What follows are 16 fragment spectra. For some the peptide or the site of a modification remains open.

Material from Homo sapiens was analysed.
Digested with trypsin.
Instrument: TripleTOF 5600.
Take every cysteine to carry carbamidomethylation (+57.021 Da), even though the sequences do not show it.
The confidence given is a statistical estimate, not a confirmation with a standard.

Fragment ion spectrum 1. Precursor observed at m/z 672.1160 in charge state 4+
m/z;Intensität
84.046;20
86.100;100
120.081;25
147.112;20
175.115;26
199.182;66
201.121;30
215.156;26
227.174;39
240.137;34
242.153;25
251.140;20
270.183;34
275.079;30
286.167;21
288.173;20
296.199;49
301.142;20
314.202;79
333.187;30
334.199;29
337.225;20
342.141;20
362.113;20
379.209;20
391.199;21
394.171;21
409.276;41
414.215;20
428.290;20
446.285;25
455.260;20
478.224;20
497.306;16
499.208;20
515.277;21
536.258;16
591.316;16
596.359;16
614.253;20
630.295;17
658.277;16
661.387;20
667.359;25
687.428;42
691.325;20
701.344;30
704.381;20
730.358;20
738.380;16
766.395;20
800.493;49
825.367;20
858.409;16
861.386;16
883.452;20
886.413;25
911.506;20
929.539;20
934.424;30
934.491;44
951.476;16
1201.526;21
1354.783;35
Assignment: ILSLICNSSSEKPTVQQLQILWK (confidence 90%)
Explained peaks: 147.11 y1+ | 333.19 y2+ | 446.29 y3+ | 687.43 y5+ | 800.49 y6+ | 227.17 b2+ | 314.20 b3+ | 296.20 b3-H2O+ | 409.28 b4-H2O+ | 883.45 b8-H2O+ | 934.49 b17-H2O++ | 199.18 a2+ | 362.11 CNS internal

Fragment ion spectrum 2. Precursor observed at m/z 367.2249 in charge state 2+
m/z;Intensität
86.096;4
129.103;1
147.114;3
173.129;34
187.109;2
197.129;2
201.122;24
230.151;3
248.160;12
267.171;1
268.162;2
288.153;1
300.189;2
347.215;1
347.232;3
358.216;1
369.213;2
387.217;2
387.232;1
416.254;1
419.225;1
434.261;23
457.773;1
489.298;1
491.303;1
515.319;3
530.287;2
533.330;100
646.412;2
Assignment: SLVSVTK (confidence 99%)
Explained peaks: 147.11 y1+ | 248.16 y2+ | 347.23 y3+ | 434.26 y4+ | 533.33 y5+ | 267.17 y5++ | 646.41 y6+ | 201.12 b2+ | 300.19 b3+ | 387.22 b4+ | 129.10 y1-H2O+ | 230.15 y2-H2O+ | 416.25 y4-H2O+ | 515.32 y5-H2O+ | 369.21 b4-H2O+ | 173.13 a2+ | 358.22 precursor-H2O++ | 187.11 VS internal | 288.15 SVT internal | 86.10 L/I immonium

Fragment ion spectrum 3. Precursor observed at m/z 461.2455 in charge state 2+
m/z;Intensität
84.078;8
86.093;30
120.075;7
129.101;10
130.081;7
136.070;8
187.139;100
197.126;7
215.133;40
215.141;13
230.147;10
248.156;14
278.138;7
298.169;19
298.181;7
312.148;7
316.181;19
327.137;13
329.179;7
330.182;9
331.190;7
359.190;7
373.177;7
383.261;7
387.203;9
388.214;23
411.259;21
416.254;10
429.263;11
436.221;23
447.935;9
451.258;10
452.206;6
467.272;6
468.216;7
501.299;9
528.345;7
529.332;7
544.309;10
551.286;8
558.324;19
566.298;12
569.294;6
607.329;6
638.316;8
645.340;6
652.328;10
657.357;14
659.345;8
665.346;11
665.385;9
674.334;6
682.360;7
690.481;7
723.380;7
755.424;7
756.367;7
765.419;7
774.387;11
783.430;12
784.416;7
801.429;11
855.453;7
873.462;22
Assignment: KTDESLTK (confidence 75%)
Explained peaks: 248.16 y2+ | 230.15 b2+ | 674.33 b6+ | 129.10 y1-H2O+

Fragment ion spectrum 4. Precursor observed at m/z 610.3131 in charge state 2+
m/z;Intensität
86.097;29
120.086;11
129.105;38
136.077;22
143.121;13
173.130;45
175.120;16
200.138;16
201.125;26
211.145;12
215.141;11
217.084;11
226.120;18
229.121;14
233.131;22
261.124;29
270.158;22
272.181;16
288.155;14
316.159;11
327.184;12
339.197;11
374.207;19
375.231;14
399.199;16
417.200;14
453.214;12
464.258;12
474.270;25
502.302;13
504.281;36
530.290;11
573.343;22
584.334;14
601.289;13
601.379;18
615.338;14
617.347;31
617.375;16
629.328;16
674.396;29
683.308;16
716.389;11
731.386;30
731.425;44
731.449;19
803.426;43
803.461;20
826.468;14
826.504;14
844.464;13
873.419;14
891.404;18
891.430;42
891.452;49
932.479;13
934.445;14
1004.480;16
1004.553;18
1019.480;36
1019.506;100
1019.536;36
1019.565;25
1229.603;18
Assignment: TVSEWLESIR (confidence 99%)
Explained peaks: 175.12 y1+ | 375.23 y3+ | 504.28 y4+ | 803.43 y6+ | 932.48 y7+ | 1019.51 y8+ | 201.13 b2+ | 288.16 b3+ | 417.20 b4+ | 173.13 a2+ | 86.10 L/I immonium

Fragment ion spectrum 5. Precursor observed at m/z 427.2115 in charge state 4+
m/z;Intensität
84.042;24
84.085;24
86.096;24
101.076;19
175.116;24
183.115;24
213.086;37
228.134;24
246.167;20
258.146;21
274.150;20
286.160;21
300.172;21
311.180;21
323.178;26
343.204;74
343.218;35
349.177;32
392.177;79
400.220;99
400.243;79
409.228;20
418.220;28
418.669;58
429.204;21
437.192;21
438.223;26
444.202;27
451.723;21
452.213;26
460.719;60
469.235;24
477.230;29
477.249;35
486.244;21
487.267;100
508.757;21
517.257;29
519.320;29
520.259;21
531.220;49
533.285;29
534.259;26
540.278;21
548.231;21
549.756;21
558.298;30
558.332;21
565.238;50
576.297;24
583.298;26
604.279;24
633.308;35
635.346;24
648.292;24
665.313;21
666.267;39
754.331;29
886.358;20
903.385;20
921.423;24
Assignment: QVQQHQGNLDASGPAR (confidence 90%)
Explained peaks: 175.12 y1+ | 343.20 y3+ | 487.27 y5+ | 558.30 y6+ | 228.13 b2+ | 460.72 b8++ | 517.26 b9++ | 540.28 y6-H2O+ | 534.26 y11-H2O++ | 604.28 b5-NH3+ | 451.72 b8-H2O++ | 452.21 b8-NH3++ | 508.76 b9-NH3++ | 86.10 L/I immonium

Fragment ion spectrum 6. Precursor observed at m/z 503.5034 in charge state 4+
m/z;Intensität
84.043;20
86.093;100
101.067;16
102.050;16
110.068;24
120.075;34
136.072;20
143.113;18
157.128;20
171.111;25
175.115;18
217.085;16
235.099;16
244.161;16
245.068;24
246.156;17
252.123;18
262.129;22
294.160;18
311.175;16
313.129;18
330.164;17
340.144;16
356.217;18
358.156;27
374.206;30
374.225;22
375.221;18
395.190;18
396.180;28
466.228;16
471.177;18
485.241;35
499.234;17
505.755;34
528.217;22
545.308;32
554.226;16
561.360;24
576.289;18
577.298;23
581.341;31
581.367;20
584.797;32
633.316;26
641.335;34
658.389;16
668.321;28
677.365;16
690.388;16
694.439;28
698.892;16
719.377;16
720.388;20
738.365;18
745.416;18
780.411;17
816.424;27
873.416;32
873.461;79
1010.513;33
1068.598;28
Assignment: EDLMGLAIGTHGSNIQQAR (confidence 90%)
Explained peaks: 175.12 y1+ | 246.16 y2+ | 816.42 y7+ | 873.46 y8+ | 1010.51 y9+ | 505.76 y9++ | 584.80 y11++ | 641.34 y12++ | 358.16 b3+ | 485.24 y4-NH3+ | 576.29 y11-NH3++ | 340.14 b3-H2O+ | 528.22 b5-H2O+ | 217.09 a2+ | 330.16 a3+ | 84.04 E-H2O immonium

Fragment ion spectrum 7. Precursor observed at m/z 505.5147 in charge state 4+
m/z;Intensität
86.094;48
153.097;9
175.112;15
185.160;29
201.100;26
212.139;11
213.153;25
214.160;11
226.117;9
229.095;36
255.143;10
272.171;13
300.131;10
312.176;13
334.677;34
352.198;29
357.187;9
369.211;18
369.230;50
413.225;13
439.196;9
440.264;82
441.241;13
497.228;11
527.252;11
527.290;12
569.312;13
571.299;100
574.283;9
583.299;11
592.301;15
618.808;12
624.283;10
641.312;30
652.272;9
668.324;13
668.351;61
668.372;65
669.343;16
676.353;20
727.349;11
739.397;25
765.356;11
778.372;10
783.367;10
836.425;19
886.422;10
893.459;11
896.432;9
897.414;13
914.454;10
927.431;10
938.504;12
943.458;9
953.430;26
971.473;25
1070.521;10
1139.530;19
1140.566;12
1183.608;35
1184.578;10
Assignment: IVAERPGTNSTGPAPMAPPR (confidence 90%)
Explained peaks: 272.17 y2+ | 369.23 y3+ | 440.26 y4+ | 571.30 y5+ | 668.35 y6+ | 334.68 y6++ | 739.40 y7+ | 893.46 y9+ | 938.50 b9+ | 1183.61 b12+ | 592.30 b12++ | 676.35 b14++ | 255.14 y2-NH3+ | 352.20 y3-NH3+ | 668.32 y14-H2O++ | 583.30 b12-H2O++ | 914.45 b19-NH3++ | 226.12 GPA internal | 357.19 AER internal | 86.09 L/I immonium

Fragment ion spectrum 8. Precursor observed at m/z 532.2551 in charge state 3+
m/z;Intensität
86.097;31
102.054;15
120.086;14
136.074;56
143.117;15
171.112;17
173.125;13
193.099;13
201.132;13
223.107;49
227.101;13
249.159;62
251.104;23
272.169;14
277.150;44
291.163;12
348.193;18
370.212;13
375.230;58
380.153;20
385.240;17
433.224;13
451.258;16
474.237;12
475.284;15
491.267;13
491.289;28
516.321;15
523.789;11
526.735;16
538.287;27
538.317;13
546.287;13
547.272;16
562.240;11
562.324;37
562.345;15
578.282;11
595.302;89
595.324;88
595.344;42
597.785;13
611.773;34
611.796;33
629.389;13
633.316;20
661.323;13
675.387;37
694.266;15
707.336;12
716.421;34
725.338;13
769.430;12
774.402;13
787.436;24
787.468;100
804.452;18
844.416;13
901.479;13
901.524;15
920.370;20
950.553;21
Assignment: SYEAQDPEIASLSGK (confidence 99%)
Explained peaks: 291.16 y3+ | 491.29 y5+ | 562.32 y6+ | 804.45 y8+ | 451.26 y9++ | 251.10 b2+ | 380.15 b3+ | 694.27 b6+ | 920.37 b8+ | 787.44 y8-NH3+ | 223.11 a2+ | 86.10 L/I immonium | 136.07 Y immonium

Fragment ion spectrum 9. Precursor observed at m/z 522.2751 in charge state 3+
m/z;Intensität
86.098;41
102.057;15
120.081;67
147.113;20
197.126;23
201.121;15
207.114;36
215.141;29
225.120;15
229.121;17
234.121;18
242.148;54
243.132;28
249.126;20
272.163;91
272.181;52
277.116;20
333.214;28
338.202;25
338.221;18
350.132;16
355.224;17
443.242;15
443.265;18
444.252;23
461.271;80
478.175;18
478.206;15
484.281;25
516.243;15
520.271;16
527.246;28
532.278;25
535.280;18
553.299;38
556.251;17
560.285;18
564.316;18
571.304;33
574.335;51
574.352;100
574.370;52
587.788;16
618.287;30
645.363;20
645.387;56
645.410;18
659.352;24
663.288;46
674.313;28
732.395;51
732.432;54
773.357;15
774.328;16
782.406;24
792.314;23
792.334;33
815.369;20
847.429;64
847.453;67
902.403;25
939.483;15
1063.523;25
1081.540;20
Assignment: ELLQSFDSALQSVK (confidence 99%)
Explained peaks: 147.11 y1+ | 333.21 y3+ | 461.27 y4+ | 574.35 y5+ | 645.39 y6+ | 732.43 y7+ | 847.45 y8+ | 1081.54 y10+ | 243.13 b2+ | 484.28 b4+ | 571.30 b5+ | 443.27 y4-H2O+ | 444.25 y4-NH3+ | 1063.52 y10-H2O+ | 532.28 y10-H2O++ | 225.12 b2-H2O+ | 338.20 b3-H2O+ | 553.30 b5-H2O+ | 215.14 a2+ | 242.15 LQ internal | 350.13 SFD internal | 86.10 L/I immonium | 120.08 F immonium

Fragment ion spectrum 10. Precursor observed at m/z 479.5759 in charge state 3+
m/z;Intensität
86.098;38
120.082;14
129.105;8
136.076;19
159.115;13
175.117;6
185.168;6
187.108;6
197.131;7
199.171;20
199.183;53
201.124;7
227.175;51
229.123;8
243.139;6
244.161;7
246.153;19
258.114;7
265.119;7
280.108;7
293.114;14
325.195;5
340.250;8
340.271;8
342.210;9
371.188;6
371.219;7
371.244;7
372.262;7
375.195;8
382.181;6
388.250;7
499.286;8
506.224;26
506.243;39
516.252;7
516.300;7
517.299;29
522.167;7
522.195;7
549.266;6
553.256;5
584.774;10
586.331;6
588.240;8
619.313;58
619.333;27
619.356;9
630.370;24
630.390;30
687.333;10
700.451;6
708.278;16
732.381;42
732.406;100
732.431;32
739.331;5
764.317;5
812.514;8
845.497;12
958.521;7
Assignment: SVYENDVLEQLK (confidence 99%)
Explained peaks: 388.25 y3+ | 517.30 y4+ | 630.39 y5+ | 958.52 y8+ | 187.11 b2+ | 708.28 b6+ | 499.29 y4-H2O+ | 159.12 a2+ | 86.10 L/I immonium | 136.08 Y immonium

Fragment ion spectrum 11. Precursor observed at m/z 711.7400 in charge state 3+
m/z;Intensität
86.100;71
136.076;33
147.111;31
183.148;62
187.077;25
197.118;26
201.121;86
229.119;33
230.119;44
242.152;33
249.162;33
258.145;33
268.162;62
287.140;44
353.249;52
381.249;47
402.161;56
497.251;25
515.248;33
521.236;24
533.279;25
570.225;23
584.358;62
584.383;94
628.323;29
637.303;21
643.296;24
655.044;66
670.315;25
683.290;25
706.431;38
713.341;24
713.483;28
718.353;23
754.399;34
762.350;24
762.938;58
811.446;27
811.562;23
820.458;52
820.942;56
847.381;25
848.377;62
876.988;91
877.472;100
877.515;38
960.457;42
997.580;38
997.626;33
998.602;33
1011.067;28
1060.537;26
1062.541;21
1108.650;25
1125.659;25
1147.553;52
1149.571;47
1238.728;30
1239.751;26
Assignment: IGPILDTNALQGEVKPVLQK (confidence 90%)
Explained peaks: 147.11 y1+ | 584.38 y5+ | 1125.66 y10+ | 1238.73 y11+ | 762.94 y14++ | 820.46 y15++ | 876.99 y16++ | 655.04 y18+++ | 268.16 b3+ | 381.25 b4+ | 258.15 y2-NH3+ | 1108.65 y10-NH3+ | 811.45 y15-H2O++ | 877.47 b9-H2O+ | 402.16 DTNA internal

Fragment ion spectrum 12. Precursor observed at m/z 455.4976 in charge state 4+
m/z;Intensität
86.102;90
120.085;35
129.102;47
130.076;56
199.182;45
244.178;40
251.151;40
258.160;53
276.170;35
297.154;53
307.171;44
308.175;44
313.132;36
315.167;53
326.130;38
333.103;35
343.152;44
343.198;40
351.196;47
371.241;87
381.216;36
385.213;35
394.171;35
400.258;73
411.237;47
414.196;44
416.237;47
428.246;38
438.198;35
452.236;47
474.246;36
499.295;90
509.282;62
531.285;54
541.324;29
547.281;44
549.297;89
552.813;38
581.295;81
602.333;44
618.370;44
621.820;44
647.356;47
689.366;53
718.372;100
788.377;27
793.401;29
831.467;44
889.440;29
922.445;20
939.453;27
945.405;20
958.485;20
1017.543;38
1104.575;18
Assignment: ILGSGISSSSVLHGMVFK (confidence 90%)
Explained peaks: 718.37 y6+ | 831.47 y7+ | 416.24 y7++ | 1017.54 y9+ | 509.28 y9++ | 1104.58 y10+ | 428.25 b5+ | 541.32 b6+ | 129.10 y1-H2O+ | 276.17 y2-H2O+ | 199.18 a2+

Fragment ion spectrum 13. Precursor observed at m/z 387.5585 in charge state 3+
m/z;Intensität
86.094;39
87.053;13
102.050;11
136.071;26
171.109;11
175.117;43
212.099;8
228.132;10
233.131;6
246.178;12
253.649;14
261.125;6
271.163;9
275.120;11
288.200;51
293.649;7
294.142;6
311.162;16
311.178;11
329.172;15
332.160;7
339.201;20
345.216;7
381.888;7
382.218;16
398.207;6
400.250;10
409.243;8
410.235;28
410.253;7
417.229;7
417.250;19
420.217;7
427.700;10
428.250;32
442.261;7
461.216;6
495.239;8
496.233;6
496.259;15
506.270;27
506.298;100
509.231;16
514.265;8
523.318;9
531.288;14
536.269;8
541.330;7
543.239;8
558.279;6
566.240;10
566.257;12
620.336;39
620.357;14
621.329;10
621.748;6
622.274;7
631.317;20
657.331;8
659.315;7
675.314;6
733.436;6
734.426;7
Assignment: VAASVLNPYVK (confidence 98%)
Explained peaks: 246.18 y2+ | 409.24 y3+ | 506.30 y4+ | 253.65 y4++ | 620.34 y5+ | 733.44 y6+ | 171.11 b2+ | 428.25 b5+ | 541.33 b6+ | 410.24 b5-H2O+ | 523.32 b6-H2O+ | 734.43 b8-H2O+ | 400.25 a5+ | 381.89 precursor-NH3+++ | 86.09 L/I immonium

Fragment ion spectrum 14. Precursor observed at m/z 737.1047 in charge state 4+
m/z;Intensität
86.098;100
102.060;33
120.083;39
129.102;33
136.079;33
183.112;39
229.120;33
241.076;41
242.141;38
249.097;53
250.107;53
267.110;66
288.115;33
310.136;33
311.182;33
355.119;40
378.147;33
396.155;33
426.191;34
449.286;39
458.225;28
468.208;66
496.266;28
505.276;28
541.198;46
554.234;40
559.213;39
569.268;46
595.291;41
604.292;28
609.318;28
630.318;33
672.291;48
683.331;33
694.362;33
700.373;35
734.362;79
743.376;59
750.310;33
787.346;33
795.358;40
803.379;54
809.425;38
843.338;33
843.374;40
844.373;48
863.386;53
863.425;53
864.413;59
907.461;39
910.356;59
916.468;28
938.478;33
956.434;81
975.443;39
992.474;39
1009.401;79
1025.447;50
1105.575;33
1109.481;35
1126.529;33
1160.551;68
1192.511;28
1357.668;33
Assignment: EHEYLGNLSTVLPTEGTLQENVSEASK (confidence 90%)
Explained peaks: 734.36 y7+ | 863.43 y8+ | 267.11 b2+ | 396.16 b3+ | 559.21 b4+ | 672.29 b5+ | 843.37 b7+ | 956.43 b8+ | 129.10 y1-H2O+ | 249.10 b2-H2O+ | 378.15 b3-H2O+ | 541.20 b4-H2O+ | 1126.53 b10-H2O+ | 86.10 L/I immonium | 136.08 Y immonium

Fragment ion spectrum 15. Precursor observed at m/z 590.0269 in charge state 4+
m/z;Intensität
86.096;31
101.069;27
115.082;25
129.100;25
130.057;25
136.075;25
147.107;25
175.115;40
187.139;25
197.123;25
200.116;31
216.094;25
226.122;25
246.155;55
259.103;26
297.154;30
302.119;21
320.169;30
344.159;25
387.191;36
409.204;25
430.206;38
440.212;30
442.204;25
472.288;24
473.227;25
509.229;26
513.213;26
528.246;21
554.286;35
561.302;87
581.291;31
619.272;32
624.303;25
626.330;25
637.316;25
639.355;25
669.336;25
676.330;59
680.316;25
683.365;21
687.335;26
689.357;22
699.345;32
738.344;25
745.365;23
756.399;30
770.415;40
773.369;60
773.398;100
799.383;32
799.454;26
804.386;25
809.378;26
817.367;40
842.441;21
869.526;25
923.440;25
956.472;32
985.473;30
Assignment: SGERPVTAGEEDEQVPDSIDAR (confidence 90%)
Explained peaks: 246.16 y2+ | 561.30 y5+ | 676.33 y6+ | 773.37 y7+ | 387.19 y7++ | 738.34 y20+++ | 430.21 b4+ | 626.33 b6+ | 344.16 y3-NH3+ | 440.21 QVPD internal | 86.10 L/I immonium | 101.07 Q immonium

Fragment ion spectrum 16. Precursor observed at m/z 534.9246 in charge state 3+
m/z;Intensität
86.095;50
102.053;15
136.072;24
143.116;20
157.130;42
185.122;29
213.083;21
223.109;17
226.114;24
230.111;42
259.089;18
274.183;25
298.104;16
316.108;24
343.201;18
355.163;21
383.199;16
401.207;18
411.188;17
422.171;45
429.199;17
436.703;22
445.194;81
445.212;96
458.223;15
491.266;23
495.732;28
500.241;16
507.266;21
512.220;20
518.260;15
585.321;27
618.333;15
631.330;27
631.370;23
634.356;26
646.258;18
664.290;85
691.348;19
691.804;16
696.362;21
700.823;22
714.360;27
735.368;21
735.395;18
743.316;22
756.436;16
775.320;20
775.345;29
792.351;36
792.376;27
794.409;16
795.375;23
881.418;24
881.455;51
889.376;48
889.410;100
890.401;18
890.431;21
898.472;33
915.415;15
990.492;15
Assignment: ALEEGLTPQEICDK (confidence 90%)
Explained peaks: 422.17 y3+ | 664.29 y5+ | 792.35 y6+ | 889.41 y7+ | 445.21 y7++ | 495.73 y8++ | 500.24 b5+ | 714.36 b7+ | 775.32 y6-NH3+ | 436.70 y7-NH3++ | 700.82 y12-H2O++ | 696.36 b7-H2O+ | 355.16 PQE internal | 401.21 EGLT internal | 429.20 LEEG internal | 86.10 L/I immonium